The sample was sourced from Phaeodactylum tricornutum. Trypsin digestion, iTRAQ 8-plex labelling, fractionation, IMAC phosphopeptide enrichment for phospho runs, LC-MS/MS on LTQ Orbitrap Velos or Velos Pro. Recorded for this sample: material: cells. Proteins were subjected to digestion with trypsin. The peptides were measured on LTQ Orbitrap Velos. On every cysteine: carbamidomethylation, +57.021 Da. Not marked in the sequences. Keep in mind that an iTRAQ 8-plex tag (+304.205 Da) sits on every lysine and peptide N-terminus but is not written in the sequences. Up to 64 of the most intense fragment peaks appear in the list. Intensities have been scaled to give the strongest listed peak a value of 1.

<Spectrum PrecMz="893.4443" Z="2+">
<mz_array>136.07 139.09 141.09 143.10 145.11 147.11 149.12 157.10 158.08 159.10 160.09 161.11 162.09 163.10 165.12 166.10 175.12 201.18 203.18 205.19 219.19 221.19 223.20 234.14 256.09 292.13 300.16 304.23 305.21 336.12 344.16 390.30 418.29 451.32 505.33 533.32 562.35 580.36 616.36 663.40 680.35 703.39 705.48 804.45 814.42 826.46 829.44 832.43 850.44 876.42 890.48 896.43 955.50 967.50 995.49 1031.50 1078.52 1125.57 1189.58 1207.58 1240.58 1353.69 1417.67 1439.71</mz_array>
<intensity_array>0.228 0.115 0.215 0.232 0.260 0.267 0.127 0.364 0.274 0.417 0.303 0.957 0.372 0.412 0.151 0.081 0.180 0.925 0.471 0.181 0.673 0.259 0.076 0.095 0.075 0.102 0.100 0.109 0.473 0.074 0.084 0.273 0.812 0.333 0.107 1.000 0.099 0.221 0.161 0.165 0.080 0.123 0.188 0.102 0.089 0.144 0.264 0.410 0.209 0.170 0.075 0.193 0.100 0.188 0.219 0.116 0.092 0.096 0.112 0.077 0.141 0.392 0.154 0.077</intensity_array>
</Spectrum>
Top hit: LDM[Oxidation]SEYM[Oxidation]EK (prob. 0.50) / IDM[Oxidation]SEYM[Oxidation]EK (prob. 0.50)
I/L variants: identical fragment masses.
Explained peaks for the leading candidate: y1+ = 451.32, y2+ = 580.36, b1+ = 418.29, b2+ = 533.32, b3+ = 680.35, b5+ = 896.43, y2-H2O+ = 562.35, y3-CH4SO+ = 663.40, y4-CH4SO+ = 826.46, y5-CH4SO+ = 955.50, b3-CH4SO+ = 616.36, b4-CH4SO+ = 703.39, b5-CH4SO+ = 832.43, b6-CH4SO+ = 995.49, a1+ = 390.30, a2+ = 505.33, imm Y = 136.07, tag ion = 305.21